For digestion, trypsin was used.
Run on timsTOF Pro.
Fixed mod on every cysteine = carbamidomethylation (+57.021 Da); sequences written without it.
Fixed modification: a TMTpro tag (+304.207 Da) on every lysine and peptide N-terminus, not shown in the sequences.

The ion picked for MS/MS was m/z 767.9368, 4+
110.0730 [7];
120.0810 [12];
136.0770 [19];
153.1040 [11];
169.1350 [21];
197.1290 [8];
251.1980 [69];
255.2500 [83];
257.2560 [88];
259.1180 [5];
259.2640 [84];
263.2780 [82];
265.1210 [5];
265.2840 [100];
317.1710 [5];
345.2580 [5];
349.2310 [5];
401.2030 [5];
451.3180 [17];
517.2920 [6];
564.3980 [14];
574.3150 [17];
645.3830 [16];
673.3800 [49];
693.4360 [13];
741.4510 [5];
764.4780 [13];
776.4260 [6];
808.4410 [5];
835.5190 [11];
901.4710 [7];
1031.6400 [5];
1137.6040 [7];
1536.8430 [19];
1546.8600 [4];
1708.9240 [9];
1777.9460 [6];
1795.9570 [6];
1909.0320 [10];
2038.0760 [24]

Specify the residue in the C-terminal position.
Lysine, K.

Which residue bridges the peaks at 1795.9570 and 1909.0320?
Between the peaks lies a gap of 113.0750, matching leucine or isoleucine (L/I), for which the residue mass is 113.0841.

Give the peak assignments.
| m/z | ion |
|---|---|
| 451.3180 | y1 +K |
| 564.3980 | y2 +L |
| 693.4360 | y3 +E |
| 764.4780 | y4 +A |
| 835.5190 | y5 +A |
| 1031.6400 | y7 +PV |
| 517.2920 | b2 +PD |
| 574.3150 | b3 +G |
| 673.3800 | b4 +V |
| 901.4710 | b6 +PM |
| 1708.9240 | b10 |
| 1795.9570 | b11 +S |
| 1909.0320 | b12 +L |
| 2038.0760 | b13 +E |
| 1777.9460 | b11-H2O |
| 645.3830 | a4 |
| 776.4260 | int MPDK |
| 136.0770 | imm. Y |

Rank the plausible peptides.
1. PDGVPMPDKYSLEPVAAELK [almost certain]

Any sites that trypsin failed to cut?
The count is 1, after K9.